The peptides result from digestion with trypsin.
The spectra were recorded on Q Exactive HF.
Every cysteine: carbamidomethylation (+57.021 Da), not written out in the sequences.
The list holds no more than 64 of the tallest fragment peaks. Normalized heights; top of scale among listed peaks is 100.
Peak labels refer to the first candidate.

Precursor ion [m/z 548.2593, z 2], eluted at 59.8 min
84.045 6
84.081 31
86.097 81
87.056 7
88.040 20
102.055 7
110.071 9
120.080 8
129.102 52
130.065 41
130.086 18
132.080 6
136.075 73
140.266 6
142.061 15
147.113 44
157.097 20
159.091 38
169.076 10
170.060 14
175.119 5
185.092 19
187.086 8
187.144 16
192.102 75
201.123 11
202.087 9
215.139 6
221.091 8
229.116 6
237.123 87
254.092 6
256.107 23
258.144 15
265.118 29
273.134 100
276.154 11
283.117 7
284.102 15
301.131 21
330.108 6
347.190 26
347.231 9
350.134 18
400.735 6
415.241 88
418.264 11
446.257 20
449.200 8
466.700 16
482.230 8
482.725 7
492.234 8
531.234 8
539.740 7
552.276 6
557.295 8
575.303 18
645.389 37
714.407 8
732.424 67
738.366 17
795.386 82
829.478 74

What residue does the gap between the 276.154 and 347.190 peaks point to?
The residue mass of alanine (A) is 71.037, which matches the gap of 71.036.

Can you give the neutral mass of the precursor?
1094.504 Da, calculated as (m/z − 1.00728) × 2.

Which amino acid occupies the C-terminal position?
Lysine (K).

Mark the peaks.
m/z 147.113: y1
m/z 276.154: y2
m/z 347.190: y3
m/z 446.257: y4
m/z 575.303: y5
m/z 738.366: y6
m/z 795.386: y7
m/z 301.131: b2
m/z 129.102: y1-H2O
m/z 130.086: y1-NH3
m/z 258.144: y2-H2O
m/z 557.295: y5-H2O
m/z 482.230: y8-H2O(2+)
m/z 482.725: y8-NH3(2+)
m/z 283.117: b2-H2O
m/z 284.102: b2-NH3
m/z 87.056: a1
m/z 273.134: a2
m/z 539.740: precursor-NH3(2+)
m/z 350.134: int GYE
m/z 449.200: int GYEV
m/z 84.045: immonium E-H2O
m/z 84.081: immonium K-NH3
m/z 102.055: immonium E
m/z 136.075: immonium Y
m/z 159.091: immonium W

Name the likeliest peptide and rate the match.
#1 NWGYEVAEK	almost certain

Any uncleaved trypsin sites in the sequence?
Missed cleavages: none.

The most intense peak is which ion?
m/z 273.134 is a2: the first 2 residues (NW), charge 1+, minus CO.

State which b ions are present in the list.
b2.